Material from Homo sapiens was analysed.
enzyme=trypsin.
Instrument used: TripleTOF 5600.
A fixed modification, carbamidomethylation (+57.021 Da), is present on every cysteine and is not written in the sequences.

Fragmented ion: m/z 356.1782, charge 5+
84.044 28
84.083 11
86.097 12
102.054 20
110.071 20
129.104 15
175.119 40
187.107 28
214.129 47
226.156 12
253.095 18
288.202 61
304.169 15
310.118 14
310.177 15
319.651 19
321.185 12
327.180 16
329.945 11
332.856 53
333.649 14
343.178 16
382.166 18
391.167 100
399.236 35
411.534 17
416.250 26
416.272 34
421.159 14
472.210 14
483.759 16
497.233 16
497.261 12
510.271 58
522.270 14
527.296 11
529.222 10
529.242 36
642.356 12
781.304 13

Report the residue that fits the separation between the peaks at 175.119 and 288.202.
That is a gap of 113.083, so it matches leucine or isoleucine (L/I) (residue mass 113.084).

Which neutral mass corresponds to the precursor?
1775.855 Da, where the mass equals 5 times (m/z − 1.00728).

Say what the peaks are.
* 175.119 = y1 +R
* 288.202 = y2 +L
* 642.356 = y5 +PEQ
* 332.856 = y8 3+ +PKE
* 214.129 = b2 +RG
* 343.178 = b3 +E
* 472.210 = b4 +E
* 529.242 = b5 +G
* 333.649 = b6 2+ +H
* 391.167 = b7 2+ +D
* 411.534 = b11 3+
* 497.233 = b13 3+ +EQ
* 399.236 = y3-NH3
* 527.296 = y4-H2O
* 382.166 = b7-H2O 2+
* 226.156 = internal PK
* 253.095 = internal HD
* 310.118 = internal GHD
* 84.044 = immonium E-H2O
* 86.097 = immonium L/I
* 102.054 = immonium E
* 110.071 = immonium H

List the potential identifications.
* RGEEGHDPKEPEQLR: 99%

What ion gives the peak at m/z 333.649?
m/z 333.649: b6 2+, the first 6 residues (RGEEGH), charge 2+.

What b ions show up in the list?
b2, b3, b4, b5, b6, b7, b11 and b13.